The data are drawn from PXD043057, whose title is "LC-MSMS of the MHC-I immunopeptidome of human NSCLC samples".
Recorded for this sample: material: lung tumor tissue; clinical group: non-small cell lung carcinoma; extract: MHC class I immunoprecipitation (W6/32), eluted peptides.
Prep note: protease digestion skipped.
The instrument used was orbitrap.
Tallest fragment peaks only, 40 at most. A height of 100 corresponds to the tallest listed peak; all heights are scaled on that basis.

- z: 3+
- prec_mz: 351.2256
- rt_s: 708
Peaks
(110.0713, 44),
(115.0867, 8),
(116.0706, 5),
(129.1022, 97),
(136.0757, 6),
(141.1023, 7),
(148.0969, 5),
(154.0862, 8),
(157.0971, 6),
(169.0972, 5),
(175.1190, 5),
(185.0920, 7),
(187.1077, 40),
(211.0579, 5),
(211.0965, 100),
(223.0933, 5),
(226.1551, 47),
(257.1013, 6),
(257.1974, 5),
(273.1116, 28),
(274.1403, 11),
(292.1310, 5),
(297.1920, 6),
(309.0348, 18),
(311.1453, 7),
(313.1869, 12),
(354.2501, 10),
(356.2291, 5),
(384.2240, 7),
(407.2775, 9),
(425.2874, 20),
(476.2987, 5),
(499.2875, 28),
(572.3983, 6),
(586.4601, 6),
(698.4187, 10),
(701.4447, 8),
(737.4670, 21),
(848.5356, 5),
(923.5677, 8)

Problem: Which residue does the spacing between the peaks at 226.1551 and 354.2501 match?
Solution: Observed 128.0950, residue mass 128.0950, matched to lysine (K).

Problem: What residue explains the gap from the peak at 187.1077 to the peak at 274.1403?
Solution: The interval measures 87.0326 and matches serine (S), residue mass 87.0320.

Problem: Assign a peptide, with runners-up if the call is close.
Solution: KPKKAPKSPA (prob. 95%)

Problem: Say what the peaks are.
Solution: y2-18 = 169.0972, y2 = 187.1077, b2 = 226.1551, y3 = 274.1403, internal KAP = 297.1920, internal PKS = 313.1869, b3 = 354.2501, y4-18 = 384.2240, internal PKKA = 425.2874, y5 = 499.2875, y7 = 698.4187, b8-17 = 848.5356, y9 = 923.5677

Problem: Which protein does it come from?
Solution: Histone H1.4 (H1-4, P10412), residues 180 to 189.